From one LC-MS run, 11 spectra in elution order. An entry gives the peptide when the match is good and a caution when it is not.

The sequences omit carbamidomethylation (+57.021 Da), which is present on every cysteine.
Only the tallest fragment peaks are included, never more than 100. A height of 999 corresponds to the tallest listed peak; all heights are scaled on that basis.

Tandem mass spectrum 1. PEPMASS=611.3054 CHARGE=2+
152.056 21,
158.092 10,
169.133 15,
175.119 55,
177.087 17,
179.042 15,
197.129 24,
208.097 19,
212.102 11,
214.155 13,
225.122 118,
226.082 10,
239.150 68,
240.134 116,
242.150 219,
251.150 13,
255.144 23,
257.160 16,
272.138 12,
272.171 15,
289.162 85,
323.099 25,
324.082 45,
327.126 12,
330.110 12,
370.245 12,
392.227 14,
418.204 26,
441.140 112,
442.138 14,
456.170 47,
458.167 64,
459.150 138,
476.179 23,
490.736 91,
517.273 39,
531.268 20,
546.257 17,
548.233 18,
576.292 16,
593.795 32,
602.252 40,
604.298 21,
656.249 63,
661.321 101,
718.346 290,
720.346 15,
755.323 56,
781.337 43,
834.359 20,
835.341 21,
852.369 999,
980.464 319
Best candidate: LQKPVAEEQSA + a sodium ion in place of a proton (+21.982 Da) (site open), 0.90
Assignments:
y2: 177.087
y4: 456.170
y6: 656.249
y7: 755.323
y8: 852.369
y9: 980.464
y9 2+: 490.736
b2: 242.150
b3: 370.245
y8-H2O: 834.359
y8-NH3: 835.341
y10-NH3 2+: 546.257
b2-NH3: 225.122
a2: 214.155
internal PV-CO: 169.133
internal PV: 197.129
internal QK: 257.160
internal PVAEE[+21.9819]: 548.233

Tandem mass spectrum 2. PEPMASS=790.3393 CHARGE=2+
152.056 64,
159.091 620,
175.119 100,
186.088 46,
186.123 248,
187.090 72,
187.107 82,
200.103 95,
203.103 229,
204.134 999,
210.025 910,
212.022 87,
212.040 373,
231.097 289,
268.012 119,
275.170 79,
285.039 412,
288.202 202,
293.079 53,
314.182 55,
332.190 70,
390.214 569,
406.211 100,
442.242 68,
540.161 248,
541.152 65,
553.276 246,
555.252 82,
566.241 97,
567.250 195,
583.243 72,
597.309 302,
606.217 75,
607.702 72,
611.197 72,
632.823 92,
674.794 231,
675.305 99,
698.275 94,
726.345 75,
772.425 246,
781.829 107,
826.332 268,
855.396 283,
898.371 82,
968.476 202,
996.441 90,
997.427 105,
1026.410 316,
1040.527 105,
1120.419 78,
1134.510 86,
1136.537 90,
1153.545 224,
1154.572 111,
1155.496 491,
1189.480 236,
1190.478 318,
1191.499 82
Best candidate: TETNHDQAEYWGK as its M+1 isotope, 0.90
Assignments:
y2: 204.134
y3: 390.214
y4: 553.276
y8: 996.441
y9 2+: 567.250
y11 2+: 674.794
b2: 231.097
b5: 583.243
b6: 698.275
b7: 826.332
b9: 1026.410
b10: 1189.480
y2-H2O: 186.123
y2-NH3: 187.107
a2: 203.103
a5: 555.252
imm W: 159.091
b10 M+1: 1190.478

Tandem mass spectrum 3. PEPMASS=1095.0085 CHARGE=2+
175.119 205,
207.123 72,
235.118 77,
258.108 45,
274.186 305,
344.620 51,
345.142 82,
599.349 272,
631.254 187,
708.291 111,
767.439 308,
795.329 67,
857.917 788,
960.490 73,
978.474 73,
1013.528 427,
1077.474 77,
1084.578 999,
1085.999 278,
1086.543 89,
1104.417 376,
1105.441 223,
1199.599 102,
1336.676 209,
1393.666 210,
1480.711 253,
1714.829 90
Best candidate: SEQEPHSGHDGPYPAPVEVR as its M+1 isotope, 0.99
Assignments:
y1: 175.119
y2: 274.186
y5: 599.349
y7: 767.439
y10: 1084.578
y11: 1199.599
y12: 1336.676
y13: 1393.666
y14: 1480.711
y16: 1714.829
y16 2+: 857.917
b3: 345.142
b6: 708.291
b7: 795.329
b10: 1104.417
precursor-NH3 2+: 1085.999
internal PH-CO: 207.123
internal PH: 235.118
internal EQ: 258.108
internal PHSGHD: 631.254

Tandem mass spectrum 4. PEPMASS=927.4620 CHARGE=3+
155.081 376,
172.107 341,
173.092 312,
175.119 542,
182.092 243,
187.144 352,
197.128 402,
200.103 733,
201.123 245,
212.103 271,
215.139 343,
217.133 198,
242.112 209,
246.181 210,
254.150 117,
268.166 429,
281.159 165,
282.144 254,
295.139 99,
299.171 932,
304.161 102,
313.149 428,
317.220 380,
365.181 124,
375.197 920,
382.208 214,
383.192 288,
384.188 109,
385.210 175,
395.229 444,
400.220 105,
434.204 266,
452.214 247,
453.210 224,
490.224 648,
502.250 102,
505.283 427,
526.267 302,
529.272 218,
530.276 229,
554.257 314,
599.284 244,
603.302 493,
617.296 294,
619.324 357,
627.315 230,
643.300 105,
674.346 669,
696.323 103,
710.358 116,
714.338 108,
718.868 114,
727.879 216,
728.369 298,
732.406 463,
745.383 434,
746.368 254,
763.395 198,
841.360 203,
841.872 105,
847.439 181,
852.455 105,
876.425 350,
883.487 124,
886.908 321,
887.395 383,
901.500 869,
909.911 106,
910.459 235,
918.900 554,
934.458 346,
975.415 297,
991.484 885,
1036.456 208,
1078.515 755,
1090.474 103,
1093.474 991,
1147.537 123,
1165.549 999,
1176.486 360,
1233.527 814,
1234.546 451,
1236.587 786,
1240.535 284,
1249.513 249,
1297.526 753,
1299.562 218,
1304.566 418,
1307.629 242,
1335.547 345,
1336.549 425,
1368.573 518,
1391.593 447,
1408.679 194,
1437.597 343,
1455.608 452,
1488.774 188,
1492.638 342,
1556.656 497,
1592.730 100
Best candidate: ITATDTAKVPNTSATAASSGSDLNGMAVK as its M+1 isotope, 0.90; alternatively ITATDTAKVPN[+0.9840]TSATAASSGSDLNGMAVK, 0.10
Assignments (top candidate):
y2: 246.181
y3: 317.220
y5: 505.283
y6: 619.324
y7: 732.406
y8: 847.439
y9: 934.458
y10: 991.484
y11: 1078.515
y12: 1165.549
y13: 1236.587
y14: 1307.629
y15: 1408.679
b2: 215.139
b5: 502.250
b6: 603.302
b7: 674.346
b9: 901.500
y12-H2O: 1147.537
y15-NH3 2+: 696.323
b2-H2O: 197.128
b3-H2O: 268.166
b9-H2O: 883.487
b15-H2O 2+: 727.879
b15-NH3 2+: 728.369
b16-H2O 2+: 763.395
a2: 187.144
internal PNT-H2O: 295.139
internal PNT: 313.149

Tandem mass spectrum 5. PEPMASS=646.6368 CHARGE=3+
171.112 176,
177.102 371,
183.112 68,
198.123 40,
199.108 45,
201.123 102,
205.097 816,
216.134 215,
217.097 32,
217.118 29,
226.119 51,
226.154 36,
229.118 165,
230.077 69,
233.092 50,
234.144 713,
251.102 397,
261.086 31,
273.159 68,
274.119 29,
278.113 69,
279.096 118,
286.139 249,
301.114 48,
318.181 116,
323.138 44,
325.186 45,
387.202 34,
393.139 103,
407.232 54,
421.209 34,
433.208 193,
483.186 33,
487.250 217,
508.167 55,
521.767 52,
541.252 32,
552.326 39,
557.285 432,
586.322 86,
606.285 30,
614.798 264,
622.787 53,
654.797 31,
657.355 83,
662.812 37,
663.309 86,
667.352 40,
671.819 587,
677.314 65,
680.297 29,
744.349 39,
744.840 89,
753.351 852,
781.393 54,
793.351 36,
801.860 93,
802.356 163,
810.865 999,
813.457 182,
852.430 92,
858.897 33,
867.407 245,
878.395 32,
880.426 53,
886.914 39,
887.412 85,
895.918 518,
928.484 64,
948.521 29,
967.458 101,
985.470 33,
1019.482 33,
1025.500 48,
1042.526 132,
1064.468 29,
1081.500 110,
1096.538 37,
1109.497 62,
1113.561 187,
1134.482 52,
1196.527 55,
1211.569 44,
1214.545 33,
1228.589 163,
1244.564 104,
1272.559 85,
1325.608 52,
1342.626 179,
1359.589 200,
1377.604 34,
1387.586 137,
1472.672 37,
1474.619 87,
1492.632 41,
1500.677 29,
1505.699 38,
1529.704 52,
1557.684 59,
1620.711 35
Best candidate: FGLDYNDANDRAVN[-17.0265]GVSK, 0.70
Assignments:
y2: 234.144
y5: 487.250
y6: 586.322
y7: 657.355
y8: 813.457
y8 2+: 407.232
y9: 928.484
y10: 1042.526
y10 2+: 521.767
y11: 1113.561
y11 2+: 557.285
y12: 1228.589
y12 2+: 614.798
y13: 1342.626
y13 2+: 671.819
y14: 1505.699
y14 2+: 753.351
y15: 1620.711
y15 2+: 810.865
y16 2+: 867.407
y17 2+: 895.918
b2: 205.097
b3: 318.181
b4: 433.208
y2-H2O: 216.134
y2-NH3: 217.118
y10-NH3: 1025.500
y11-NH3: 1096.538
y12-NH3: 1211.569
y12-NH3 2+: 606.285
y13-NH3: 1325.608
y13-H2O 2+: 662.812
y13-NH3 2+: 663.309
y14-H2O 2+: 744.349
y14-NH3 2+: 744.840
y15-H2O 2+: 801.860
y15-NH3 2+: 802.356
y16-NH3 2+: 858.897
y17-H2O 2+: 886.914
a2: 177.102
internal GL: 171.112
internal LD-CO: 201.123
internal LD: 229.118
internal ND: 230.077
internal DY-CO: 251.102
internal YN: 278.113
internal DY: 279.096
internal GLD: 286.139
internal NDA: 301.114
internal DYN: 393.139
internal DYND: 508.167

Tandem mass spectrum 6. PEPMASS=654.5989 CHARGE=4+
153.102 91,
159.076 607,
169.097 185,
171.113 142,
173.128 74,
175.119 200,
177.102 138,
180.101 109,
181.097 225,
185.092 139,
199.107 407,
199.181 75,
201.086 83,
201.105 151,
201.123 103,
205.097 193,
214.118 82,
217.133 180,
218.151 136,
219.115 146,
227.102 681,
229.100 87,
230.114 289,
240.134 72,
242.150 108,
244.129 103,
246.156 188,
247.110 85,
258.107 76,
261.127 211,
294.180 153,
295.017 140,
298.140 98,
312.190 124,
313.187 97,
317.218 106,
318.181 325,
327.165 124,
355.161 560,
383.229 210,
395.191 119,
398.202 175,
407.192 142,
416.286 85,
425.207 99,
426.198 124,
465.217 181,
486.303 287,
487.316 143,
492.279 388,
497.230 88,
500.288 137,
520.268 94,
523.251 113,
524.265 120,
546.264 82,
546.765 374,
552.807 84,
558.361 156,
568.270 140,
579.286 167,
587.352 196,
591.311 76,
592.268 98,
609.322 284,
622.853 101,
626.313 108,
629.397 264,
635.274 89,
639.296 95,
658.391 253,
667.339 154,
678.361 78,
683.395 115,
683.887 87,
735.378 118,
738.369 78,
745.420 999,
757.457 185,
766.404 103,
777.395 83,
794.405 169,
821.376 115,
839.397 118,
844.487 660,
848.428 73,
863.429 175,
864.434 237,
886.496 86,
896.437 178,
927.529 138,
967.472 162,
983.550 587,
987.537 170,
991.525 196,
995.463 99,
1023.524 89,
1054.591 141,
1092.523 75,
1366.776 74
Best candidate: SAAPAPEQSLAPEPTLAPEQAAAVVAK as its M+1 isotope, 0.99
Assignments:
y2: 218.151
y3: 317.218
y4: 416.286
y6: 558.361
y7: 629.397
y8: 757.457
y9: 886.496
y10: 983.550
y10 2+: 492.279
y11: 1054.591
y14 2+: 683.395
b2: 159.076
b3: 230.114
b4: 327.165
b5: 398.202
b9: 839.397
y2-NH3: 201.123
y20-NH3 2+: 987.537
b9-H2O: 821.376
internal AAA: 214.118
internal AAP: 240.134
internal AAV: 242.150
internal PTL-H2O: 294.180
internal APE: 298.140
internal PTL: 312.190
internal AAAV: 313.187
internal PEQ: 355.161
internal PTLA: 383.229
internal PAPE: 395.191
internal APEQ: 426.198
internal PAPEQ: 523.251
internal PEQAAA: 568.270
internal PEPTLA: 609.322
internal PEQSLA: 626.313

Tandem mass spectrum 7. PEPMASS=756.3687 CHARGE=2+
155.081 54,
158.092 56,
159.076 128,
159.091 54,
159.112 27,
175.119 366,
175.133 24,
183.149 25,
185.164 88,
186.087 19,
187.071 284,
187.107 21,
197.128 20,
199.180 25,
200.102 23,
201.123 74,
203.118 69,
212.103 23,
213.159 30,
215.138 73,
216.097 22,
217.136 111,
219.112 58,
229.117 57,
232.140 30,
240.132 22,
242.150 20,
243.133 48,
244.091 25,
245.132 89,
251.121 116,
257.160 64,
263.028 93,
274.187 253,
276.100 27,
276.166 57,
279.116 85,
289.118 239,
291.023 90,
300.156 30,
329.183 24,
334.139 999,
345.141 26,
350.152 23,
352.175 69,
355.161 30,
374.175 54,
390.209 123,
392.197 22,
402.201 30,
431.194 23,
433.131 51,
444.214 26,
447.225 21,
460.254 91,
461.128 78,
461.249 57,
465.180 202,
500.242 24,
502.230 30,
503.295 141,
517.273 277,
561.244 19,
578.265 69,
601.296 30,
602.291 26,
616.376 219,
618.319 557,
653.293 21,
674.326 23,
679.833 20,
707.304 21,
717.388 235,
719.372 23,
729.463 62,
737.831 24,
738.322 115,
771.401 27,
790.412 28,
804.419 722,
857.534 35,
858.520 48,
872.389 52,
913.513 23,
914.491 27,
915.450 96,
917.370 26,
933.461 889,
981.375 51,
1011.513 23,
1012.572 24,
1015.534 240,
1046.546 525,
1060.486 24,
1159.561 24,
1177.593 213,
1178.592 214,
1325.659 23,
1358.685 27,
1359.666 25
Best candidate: DAFMLESVTGGEVR as its M+1 isotope, 0.99
Assignments:
y1: 175.119
y2: 274.187
y4: 460.254
y5: 517.273
y6: 618.319
y7: 717.388
y8: 804.419
y9: 933.461
y10: 1046.546
y11: 1177.593
b2: 187.071
b3: 334.139
b4: 465.180
b5: 578.265
b6: 707.304
y1-NH3: 158.092
y2-NH3: 257.160
y5-NH3: 500.242
y6-NH3: 601.296
y9-H2O: 915.450
a2: 159.076
internal SV-CO: 159.112
internal SV: 187.107
internal VT: 201.123
internal LE-CO: 215.138
internal TGG: 216.097
internal ML-CO: 217.136
internal AF: 219.112
internal EV: 229.117
internal LE: 243.133
internal GGE: 244.091
internal ML: 245.132
internal FM-CO: 251.121
internal FM: 279.116
internal TGGE: 345.141
internal AFM: 350.152
internal MLE: 374.175
internal FML: 392.197
y11 M+1: 1178.592

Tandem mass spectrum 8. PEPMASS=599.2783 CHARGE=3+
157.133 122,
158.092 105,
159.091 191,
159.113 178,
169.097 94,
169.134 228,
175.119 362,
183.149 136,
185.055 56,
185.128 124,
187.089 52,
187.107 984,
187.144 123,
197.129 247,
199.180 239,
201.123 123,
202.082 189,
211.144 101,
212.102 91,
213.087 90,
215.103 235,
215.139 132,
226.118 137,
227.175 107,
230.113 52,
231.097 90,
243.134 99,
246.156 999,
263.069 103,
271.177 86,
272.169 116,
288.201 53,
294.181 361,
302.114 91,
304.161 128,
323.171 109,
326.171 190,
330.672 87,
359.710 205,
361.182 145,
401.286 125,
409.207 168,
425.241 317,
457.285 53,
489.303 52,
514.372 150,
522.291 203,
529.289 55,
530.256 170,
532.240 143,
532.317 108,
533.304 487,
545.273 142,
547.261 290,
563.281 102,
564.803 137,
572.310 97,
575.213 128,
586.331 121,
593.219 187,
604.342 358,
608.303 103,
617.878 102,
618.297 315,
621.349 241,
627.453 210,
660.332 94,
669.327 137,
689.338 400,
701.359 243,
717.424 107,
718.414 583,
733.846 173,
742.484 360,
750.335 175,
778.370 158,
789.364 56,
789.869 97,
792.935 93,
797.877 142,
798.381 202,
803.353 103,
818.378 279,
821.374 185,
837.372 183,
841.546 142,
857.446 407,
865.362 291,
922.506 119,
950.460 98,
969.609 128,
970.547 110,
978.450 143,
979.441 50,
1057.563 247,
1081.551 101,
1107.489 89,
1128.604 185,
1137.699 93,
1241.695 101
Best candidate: SNQELEAAIEAAWDAR + a sodium ion in place of a proton (+21.982 Da) (site open), 0.90
Assignments:
y1: 175.119
y2: 246.156
y3: 361.182
y4: 547.261
y5: 618.297
y6: 689.338
y7: 818.378
y12 2+: 669.327
y13 2+: 733.846
y14 2+: 797.877
b2: 202.082
b8: 865.362
b9: 978.450
b10: 1107.489
y1-NH3: 158.092
y14-NH3 2+: 789.364
b2-NH3: 185.055
a8: 837.372
a9: 950.460
imm W: 159.091
y14-NH3 2+ M+1: 789.869
y14 2+ M+1: 798.381

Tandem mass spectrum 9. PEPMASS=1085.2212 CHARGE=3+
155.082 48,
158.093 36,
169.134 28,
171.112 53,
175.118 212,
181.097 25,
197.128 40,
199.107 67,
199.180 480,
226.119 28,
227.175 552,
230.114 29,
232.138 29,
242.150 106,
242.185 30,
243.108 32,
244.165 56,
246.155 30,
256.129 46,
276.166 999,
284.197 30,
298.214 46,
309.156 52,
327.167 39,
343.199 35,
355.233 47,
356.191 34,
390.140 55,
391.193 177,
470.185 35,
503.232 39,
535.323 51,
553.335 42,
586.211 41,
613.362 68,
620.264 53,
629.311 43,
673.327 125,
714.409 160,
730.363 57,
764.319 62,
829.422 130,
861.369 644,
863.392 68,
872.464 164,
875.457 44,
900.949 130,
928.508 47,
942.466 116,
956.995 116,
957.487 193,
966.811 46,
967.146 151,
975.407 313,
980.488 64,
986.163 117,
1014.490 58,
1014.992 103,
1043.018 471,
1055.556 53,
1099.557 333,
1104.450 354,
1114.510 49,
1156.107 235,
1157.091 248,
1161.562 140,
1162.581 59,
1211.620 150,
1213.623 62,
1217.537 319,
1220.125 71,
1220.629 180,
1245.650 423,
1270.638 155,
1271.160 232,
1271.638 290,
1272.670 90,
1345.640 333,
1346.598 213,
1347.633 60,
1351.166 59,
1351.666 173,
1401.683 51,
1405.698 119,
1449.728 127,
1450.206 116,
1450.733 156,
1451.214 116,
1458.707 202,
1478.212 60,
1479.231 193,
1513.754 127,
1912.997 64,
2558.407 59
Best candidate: ILAGPTCTQLLGDLGANVIKIENPGSGGDDTR as its M+1 isotope, 0.99
Assignments:
y1: 175.118
y2: 276.166
y3: 391.193
y6: 620.264
y8: 764.319
y9: 861.369
y10: 975.407
y11: 1104.450
y12: 1217.537
y13: 1345.640
y13 2+: 673.327
y14: 1458.707
y19: 1912.997
y19 2+: 956.995
y20 2+: 1014.490
y21 2+: 1043.018
y22 2+: 1099.557
y23 2+: 1156.107
y24 2+: 1220.125
y25 2+: 1270.638
y28 2+: 1449.728
y29 2+: 1478.212
y30 2+: 1513.754
b2: 227.175
b3: 298.214
b4: 355.233
b6: 553.335
b9: 942.466
b10: 1055.556
y1-NH3: 158.093
y24-NH3 2+: 1211.620
b6-H2O: 535.323
a2: 199.180
internal GP: 155.082
internal LG: 171.112
internal PT-H2O: 181.097
internal PT: 199.107
internal AGP: 226.119
internal TQ: 230.114
internal QL: 242.150
internal IK: 242.185
internal GAN: 243.108
internal GPT: 256.129
internal LLG: 284.197
internal AGPT: 327.167
internal TQL: 343.199
internal LGAN: 356.191
internal CTQL: 503.232
y20 2+ M+1: 1014.992
y24 2+ M+1: 1220.629

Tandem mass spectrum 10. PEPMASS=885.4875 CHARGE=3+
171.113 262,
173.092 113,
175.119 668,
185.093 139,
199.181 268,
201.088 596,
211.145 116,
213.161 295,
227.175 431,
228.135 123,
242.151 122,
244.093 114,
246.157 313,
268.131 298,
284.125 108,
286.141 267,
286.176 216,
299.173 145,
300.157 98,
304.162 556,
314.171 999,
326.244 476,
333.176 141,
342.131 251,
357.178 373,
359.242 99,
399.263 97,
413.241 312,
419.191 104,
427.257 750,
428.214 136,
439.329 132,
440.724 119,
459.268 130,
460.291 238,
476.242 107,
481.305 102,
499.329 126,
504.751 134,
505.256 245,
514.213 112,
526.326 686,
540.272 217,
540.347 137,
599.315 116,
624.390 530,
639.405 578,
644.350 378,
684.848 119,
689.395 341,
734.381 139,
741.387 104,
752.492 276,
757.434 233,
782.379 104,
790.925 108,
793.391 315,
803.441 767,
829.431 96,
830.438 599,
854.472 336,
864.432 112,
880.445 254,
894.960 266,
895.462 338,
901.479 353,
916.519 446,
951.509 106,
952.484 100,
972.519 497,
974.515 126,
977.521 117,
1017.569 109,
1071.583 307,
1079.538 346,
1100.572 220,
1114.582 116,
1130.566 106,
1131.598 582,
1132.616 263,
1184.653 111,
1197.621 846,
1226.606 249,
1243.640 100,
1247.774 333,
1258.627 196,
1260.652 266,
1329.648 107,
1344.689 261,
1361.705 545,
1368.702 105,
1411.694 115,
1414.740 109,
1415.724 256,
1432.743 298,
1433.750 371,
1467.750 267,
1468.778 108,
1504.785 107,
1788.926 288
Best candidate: AEILVLLLPSTAATENTLNTQTLAR as its M+1 isotope, 0.90
Assignments:
y1: 175.119
y2: 246.157
y3: 359.242
y4: 460.291
y6: 689.395
y7: 803.441
y8: 916.519
y9: 1017.569
y10: 1131.598
y11: 1260.652
y12: 1361.705
y13: 1432.743
y17: 1788.926
y17 2+: 894.960
y18 2+: 951.509
b2: 201.088
b3: 314.171
b4: 427.257
b5: 526.326
b6: 639.405
b7: 752.492
y10-NH3: 1114.582
y11-NH3: 1243.640
y12-NH3: 1344.689
y13-H2O: 1414.740
y13-NH3: 1415.724
a2: 173.092
a3: 286.176
a4: 399.263
internal PST-H2O: 268.131
internal PST: 286.141
internal ILV: 326.244
internal PSTA: 357.178
internal PSTAA: 428.214
internal ILVL: 439.329
y17 2+ M+1: 895.462
y13 M+1: 1433.750

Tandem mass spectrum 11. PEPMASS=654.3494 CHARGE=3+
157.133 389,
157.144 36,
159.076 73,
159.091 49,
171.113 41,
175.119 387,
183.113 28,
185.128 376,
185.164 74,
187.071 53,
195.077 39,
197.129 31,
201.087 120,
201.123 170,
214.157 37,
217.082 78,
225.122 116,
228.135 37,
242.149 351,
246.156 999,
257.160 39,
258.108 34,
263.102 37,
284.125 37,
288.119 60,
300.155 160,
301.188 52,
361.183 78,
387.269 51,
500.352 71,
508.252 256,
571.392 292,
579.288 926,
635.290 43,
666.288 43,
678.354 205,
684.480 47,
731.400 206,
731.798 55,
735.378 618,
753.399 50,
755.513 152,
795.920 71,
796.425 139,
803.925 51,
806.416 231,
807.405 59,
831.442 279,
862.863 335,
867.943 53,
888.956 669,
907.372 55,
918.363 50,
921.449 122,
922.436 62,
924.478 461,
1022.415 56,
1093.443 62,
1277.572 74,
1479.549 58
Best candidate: IADAEGAQIAEDALALIVR with a sodium ion in place of a proton (+21.982 Da); the site is not settled, 0.90
Assignments:
y1: 175.119
y3: 387.269
y4: 500.352
y5: 571.392
y6: 684.480
y7: 755.513
y14 2+: 731.400
y15 2+: 795.920
y16 2+: 831.442
y17 2+: 888.956
y18 2+: 924.478
b2: 185.128
b3: 300.155
b13: 1277.572
y2-NH3: 257.160
a2: 157.133
internal ADA: 258.108

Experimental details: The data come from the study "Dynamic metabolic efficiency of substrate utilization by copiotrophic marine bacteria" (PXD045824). The study's record names Alteromonas macleodii and Ruegeria pomeroyi DSS-3. Sample details: strain: DSS-3; material: cells; medium: acetate. The protein sample was treated with trypsin for digestion. These spectra were measured on Orbitrap Fusion.